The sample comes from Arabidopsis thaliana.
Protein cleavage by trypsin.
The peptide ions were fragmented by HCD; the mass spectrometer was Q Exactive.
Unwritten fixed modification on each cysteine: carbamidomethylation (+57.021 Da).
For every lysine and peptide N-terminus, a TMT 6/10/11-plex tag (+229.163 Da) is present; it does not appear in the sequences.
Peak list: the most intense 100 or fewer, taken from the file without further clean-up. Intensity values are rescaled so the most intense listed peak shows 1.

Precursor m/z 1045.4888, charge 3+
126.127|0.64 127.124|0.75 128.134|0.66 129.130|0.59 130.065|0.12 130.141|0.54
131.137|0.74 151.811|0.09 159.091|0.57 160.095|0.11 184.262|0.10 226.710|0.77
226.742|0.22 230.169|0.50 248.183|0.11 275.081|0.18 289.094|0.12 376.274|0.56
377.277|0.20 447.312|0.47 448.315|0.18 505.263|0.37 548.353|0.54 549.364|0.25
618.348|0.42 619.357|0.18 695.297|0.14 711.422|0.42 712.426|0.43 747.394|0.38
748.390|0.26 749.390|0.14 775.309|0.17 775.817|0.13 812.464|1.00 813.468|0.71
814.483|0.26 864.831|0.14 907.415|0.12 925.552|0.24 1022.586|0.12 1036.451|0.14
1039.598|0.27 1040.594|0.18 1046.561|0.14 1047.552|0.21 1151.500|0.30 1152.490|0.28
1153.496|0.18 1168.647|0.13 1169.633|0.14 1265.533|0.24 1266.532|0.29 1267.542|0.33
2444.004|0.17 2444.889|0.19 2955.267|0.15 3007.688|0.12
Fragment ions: 126.127 reporter; 127.124 reporter; 128.134 reporter; 129.130 reporter; 130.141 reporter; 131.137 reporter; 159.091 imm(W); 160.095 imm(W) M+1; 230.169 cleaved tag; 275.081 internal-NC; 289.094 internal-CQ; 376.274 y1+; 377.277 y1+ M+1; 447.312 y2+; 448.315 y2+ M+1; 505.263 b3+; 548.353 y3+; 549.364 y3+ M+1; 618.348 b4+; 619.357 b4+ M+1; 711.422 y4+; 747.394 b5+; 748.390 b5+ M+1; 749.390 b5+ M+2; 812.464 y5+; 813.468 y5+ M+1; 814.483 y5+ M+2; 907.415 b6+; 925.552 y6+; 1036.451 b7+; 1039.598 y7+; 1040.594 y7+ M+1; 1151.500 b8+; 1152.490 b8+ M+1; 1153.496 b8+ M+2; 1168.647 y8+; 1169.633 y8+ M+1; 1265.533 b9+; 1266.532 b9+ M+1; 1267.542 b9+ M+2
Call: GSMIECEDNWNCQLENITYTAK
Conf.: 99%
Monoisotopic mass: 3133.4561 Da; Share of listed intensity explained: 81%; Bonds covered: 15 of 21; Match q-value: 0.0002; Observed mass: 3133.445 Da; Order not fixed by the main ion series: G1-M3, W10-L14